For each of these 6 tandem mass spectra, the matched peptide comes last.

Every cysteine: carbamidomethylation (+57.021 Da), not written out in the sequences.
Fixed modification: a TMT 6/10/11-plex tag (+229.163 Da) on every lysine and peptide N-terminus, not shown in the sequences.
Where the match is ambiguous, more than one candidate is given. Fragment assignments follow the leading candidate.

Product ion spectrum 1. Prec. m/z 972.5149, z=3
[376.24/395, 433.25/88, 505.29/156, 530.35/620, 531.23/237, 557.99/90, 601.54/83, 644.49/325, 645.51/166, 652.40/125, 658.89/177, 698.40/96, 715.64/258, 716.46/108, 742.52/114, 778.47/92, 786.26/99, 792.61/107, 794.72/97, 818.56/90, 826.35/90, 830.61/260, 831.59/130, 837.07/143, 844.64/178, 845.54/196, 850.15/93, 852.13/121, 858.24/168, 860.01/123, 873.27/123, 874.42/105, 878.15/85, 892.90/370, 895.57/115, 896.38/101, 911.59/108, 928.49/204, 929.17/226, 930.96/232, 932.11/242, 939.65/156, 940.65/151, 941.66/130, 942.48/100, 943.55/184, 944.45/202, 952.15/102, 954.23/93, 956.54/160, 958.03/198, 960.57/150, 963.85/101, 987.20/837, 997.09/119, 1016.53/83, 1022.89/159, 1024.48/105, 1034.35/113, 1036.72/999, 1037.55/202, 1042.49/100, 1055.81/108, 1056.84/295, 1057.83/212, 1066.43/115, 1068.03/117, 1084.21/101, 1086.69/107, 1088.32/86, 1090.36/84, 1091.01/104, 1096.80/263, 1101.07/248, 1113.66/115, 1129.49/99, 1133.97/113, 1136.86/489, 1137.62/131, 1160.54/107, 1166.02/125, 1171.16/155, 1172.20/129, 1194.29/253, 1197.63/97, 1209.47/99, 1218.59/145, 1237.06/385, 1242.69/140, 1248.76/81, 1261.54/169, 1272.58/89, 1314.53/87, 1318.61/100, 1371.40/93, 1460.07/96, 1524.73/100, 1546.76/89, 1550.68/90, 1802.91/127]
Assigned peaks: 376.24 (y1+); 433.25 (y2+); 530.35 (y3+); 644.49 (y4+); 715.64 (y5+); 844.64 (y6+); 943.55 (y7+); 1056.84 (y8+); 1113.66 (y9+); 850.15 (y14++); 845.54 (b12++); 1802.91 (b13+); 987.20 (b15++); 1036.72 (b16++); 1101.07 (b17++); 1136.86 (b18++); 698.40 (y5-NH3+); 892.90 (b13-H2O++); 531.23 (y3+ isotope); 645.51 (y4+ isotope); 716.46 (y5+ isotope); 1057.83 (y8+ isotope)
Top candidate: SIEWDLEDLEETIGIVEANPGK [confident, 99%]
Molecular formula: C124[13C]8H209N27[15N]2O44; Theoretical neutral mass: 2914.5217 Da; Order taken from the database: S1-D8, L9-T12

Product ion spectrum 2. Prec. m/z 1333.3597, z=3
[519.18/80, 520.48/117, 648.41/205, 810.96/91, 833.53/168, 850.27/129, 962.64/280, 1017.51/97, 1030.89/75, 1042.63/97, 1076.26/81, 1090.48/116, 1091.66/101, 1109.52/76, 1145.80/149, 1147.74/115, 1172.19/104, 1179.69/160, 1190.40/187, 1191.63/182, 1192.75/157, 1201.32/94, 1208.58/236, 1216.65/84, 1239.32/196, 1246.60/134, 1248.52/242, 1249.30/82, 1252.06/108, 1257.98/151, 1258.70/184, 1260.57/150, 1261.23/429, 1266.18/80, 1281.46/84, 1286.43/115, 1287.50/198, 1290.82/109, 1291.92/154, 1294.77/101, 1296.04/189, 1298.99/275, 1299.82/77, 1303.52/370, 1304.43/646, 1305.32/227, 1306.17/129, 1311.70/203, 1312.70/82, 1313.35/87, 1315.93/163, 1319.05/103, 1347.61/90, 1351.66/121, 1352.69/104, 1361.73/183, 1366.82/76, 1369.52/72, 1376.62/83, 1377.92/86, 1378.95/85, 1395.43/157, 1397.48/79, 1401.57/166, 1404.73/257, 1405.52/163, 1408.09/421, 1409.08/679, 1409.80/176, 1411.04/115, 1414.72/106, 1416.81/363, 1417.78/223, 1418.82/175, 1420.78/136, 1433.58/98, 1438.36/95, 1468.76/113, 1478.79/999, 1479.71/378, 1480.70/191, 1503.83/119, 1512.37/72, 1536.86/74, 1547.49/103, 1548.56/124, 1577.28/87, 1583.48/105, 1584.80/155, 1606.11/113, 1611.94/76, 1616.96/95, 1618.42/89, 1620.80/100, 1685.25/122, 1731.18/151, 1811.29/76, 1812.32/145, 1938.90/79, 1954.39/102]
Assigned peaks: 520.48 (y3+); 648.41 (y5+); 833.53 (y7+); 962.64 (y8+); 1090.48 (y9+); 1304.43 (y11+); 1503.83 (y13+); 1260.57 (y22++); 1179.69 (b9+); 1294.77 (b10+); 1478.79 (b12+); 1248.52 (b21++); 1583.48 (b27++); 1611.94 (b28++); 1584.80 (y14-H2O+); 1076.26 (b18-H2O++); 1239.32 (b21-H2O++); 1303.52 (b22-H2O++); 1395.43 (b24-H2O++); 1731.18 (b31-H2O++ or y15+); 1091.66 (y9+ isotope); 1305.32 (y11+ isotope); 1479.71 (b12+ isotope)
Top candidate: TEGFSVTLDDLAPDTTYLVQVQALTQEGQGAGSK [probable, 90%]
Molecular formula: C169[13C]8H283N41[15N]2O61; Theoretical neutral mass: 3997.0574 Da; Order taken from the database: T1-D9, L11-A12, P13-V21, Q22-A23, L24-T25, G30-A31, G32-K34

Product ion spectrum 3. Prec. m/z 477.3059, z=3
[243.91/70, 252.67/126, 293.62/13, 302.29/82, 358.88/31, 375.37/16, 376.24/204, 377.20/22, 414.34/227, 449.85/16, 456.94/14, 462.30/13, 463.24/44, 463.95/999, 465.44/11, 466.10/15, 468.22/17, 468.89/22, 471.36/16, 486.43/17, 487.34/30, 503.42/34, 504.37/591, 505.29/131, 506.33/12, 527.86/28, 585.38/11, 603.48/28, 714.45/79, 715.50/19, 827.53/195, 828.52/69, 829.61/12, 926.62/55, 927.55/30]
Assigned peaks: 376.24 (y1+); 504.37 (y2+); 252.67 (y2++); 603.48 (y3+); 302.29 (y3++); 358.88 (y4++); 714.45 (b4+); 827.53 (b5+); 926.62 (b6+); 463.95 (b6++); 487.34 (y2-NH3+); 414.34 (b5++ or y5-H2O++); 377.20 (y1+ isotope); 505.29 (y2+ isotope); 715.50 (b4+ isotope); 927.55 (b6+ isotope)
Top candidate: EILELVQK [confident, 99%]
Molecular formula: C60[13C]8H118N12[15N]2O18; Theoretical neutral mass: 1428.8958 Da; Order taken from the database: E1-E4

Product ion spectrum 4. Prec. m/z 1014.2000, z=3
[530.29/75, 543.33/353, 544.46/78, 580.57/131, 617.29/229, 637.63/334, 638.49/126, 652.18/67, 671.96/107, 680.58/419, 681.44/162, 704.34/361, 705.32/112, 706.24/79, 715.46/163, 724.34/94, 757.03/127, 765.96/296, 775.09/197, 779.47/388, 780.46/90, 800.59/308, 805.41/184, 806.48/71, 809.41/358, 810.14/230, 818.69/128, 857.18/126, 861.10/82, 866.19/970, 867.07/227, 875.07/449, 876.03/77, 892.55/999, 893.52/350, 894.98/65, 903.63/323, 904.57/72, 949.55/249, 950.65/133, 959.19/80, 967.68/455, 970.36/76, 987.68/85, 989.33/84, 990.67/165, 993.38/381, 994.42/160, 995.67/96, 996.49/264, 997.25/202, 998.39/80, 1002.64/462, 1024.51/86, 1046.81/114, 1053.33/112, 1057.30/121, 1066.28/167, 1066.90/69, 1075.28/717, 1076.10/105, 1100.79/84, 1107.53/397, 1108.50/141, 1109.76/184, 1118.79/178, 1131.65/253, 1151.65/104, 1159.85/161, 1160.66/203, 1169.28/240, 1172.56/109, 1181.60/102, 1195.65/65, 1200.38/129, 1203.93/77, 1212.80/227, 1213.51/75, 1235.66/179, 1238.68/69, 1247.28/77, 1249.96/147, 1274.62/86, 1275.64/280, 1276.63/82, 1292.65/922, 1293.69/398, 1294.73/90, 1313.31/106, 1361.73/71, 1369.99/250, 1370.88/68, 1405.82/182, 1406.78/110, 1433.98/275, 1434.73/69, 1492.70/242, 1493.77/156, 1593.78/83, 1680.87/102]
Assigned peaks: 530.29 (y4+); 617.29 (y5+); 704.34 (y6+); 805.41 (y7+); 993.38 (y9+); 1107.53 (y10+); 1235.66 (y11+); 1292.65 (y12+); 1405.82 (y13+); 1492.70 (y14+); 1593.78 (y15+); 1680.87 (y16+); 1131.65 (y22++); 1181.60 (y23++); 1249.96 (y24++); 543.33 (b3+); 779.47 (b5+); 949.55 (b7+); 580.57 (b9++); 637.63 (b10++); 724.34 (b12++); 775.09 (b13++); 818.69 (b14++); 875.07 (b15++); 903.63 (b16++); 967.68 (b17++); 1024.51 (b18++); 1118.79 (b20++); 1169.28 (b21++); 1212.80 (b22++); 1313.31 (b24++); 1369.99 (b25++); 1433.98 (b26++); 1274.62 (y12-H2O+); 1275.64 (y12-NH3+); 765.96 (b13-H2O++); 809.41 (b14-H2O++); 1109.76 (b20-H2O++); 1247.28 (b23-H2O++); 892.55 (b6+ or y8+); 1075.28 (b19++ or y21++); 544.46 (b3+ isotope); 705.32 (y6+ isotope); 780.46 (b5+ isotope); 806.48 (y7+ isotope); 950.65 (b7+ isotope); 994.42 (y9+ isotope); 1108.50 (y10+ isotope); 1276.63 (y12-NH3+ isotope); 1293.69 (y12+ isotope); 1406.78 (y13+ isotope); 1493.77 (y14+ isotope)
Top candidate: VVDHVLGPLNSSTSLGQNTSTSSNLQR [confident, 99%]
Molecular formula: C124[13C]4H215N38[15N]O46; Theoretical neutral mass: 3039.5788 Da; Order taken from the database: V1-D3, L6-G7, P8-L9, T19-S20

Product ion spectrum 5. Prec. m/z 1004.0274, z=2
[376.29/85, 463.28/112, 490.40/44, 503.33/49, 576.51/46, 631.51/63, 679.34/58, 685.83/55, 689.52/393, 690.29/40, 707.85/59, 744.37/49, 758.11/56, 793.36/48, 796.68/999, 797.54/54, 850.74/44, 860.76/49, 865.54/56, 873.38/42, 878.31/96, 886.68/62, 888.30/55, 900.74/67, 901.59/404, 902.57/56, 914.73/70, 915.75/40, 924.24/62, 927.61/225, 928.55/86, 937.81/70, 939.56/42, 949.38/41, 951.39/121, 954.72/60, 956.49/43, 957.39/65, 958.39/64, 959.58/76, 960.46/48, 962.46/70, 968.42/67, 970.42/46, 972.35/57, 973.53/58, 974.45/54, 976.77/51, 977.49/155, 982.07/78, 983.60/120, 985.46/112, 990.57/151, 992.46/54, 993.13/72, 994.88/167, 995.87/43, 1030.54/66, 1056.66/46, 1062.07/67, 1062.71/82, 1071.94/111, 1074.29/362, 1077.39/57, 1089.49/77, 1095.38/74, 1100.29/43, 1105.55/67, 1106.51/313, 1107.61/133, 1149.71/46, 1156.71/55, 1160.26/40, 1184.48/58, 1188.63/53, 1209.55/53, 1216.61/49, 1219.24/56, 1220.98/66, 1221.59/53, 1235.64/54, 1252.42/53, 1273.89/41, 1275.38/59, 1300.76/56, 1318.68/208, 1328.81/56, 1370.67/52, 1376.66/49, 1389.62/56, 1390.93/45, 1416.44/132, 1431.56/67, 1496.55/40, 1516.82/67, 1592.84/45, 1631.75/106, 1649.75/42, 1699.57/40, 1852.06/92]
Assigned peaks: 376.29 (y1+); 463.28 (y2+); 576.51 (y3+); 689.52 (y4+); 901.59 (y6+); 1030.54 (y7+); 1216.61 (y9+); 1376.66 (y10+); 503.33 (b3+); 878.31 (b6+); 977.49 (b7+); 1106.51 (b8+); 1318.68 (b10+); 1631.75 (b13+); 1089.49 (b8-NH3+); 1516.82 (a12+); 994.88 (precursor-H2O++); 902.57 (y6+ isotope); 1107.61 (b8+ isotope)
Top candidate: SGEQCSVEPDLISK [confident, 99%]
Molecular formula: C79[13C]8H145N19[15N]2O30S; Theoretical neutral mass: 2006.0396 Da; Order taken from the database: S1-E3, P9-D10

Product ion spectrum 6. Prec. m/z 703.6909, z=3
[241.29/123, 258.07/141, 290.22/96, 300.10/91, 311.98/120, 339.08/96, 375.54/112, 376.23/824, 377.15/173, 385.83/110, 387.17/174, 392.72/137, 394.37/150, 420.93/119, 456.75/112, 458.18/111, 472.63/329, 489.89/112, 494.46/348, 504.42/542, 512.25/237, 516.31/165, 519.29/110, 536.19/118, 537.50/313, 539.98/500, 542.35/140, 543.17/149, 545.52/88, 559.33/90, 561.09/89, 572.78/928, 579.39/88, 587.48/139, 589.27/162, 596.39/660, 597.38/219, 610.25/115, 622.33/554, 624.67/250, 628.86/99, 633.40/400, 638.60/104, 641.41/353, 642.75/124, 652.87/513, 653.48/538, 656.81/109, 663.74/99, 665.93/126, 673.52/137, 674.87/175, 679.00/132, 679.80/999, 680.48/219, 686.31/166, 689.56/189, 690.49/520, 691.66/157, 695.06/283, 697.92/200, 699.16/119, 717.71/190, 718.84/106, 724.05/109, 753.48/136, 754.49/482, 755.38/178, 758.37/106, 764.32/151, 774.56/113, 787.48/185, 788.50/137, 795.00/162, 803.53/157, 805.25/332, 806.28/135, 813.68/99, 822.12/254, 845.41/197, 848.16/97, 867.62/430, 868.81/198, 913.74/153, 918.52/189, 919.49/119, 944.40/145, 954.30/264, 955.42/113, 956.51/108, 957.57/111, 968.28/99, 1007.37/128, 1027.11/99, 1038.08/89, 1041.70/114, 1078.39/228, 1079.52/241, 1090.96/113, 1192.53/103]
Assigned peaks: 376.23 (y1+); 504.42 (y2+); 633.40 (y3+); 690.49 (y4+); 805.25 (y5+); 918.52 (y6+); 516.31 (y7++); 1007.37 (b6+); 1078.39 (b7+); 539.98 (b7++); 596.39 (b8++); 652.87 (b9++); 803.53 (b12++); 867.62 (b13++); 787.48 (y5-H2O+); 559.33 (a3+); 587.48 (b3+ or b8-H2O++); 697.92 (precursor-H2O+++); 377.15 (y1+ isotope); 691.66 (y4+ isotope); 806.28 (y5+ isotope); 919.49 (y6+ isotope)
Top candidate: ELDMECALLDGEQK [confident, 99%]
Molecular formula: C83[13C]8H151N19[15N]2O31S2; Theoretical neutral mass: 2108.0535 Da; Order taken from the database: E1-C6

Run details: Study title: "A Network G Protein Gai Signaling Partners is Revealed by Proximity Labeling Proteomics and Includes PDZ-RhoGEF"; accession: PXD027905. The sample was sourced from Homo sapiens. Reduction with DTT, chloroacetamide alkylation, trypsin digestion, C18 desalting, TMT10plex labeling, pooled, high-pH reversed-phase fractionation into 8 fractions; nano-LC C18 50 cm, Orbitrap Fusion, multinotch SPS-MS3 quantitation. Proteins were subjected to digestion with trypsin. MS instrument: Orbitrap Fusion | fragmentation: CID. Fragment masses are of low resolution, good to about 0.5 m/z.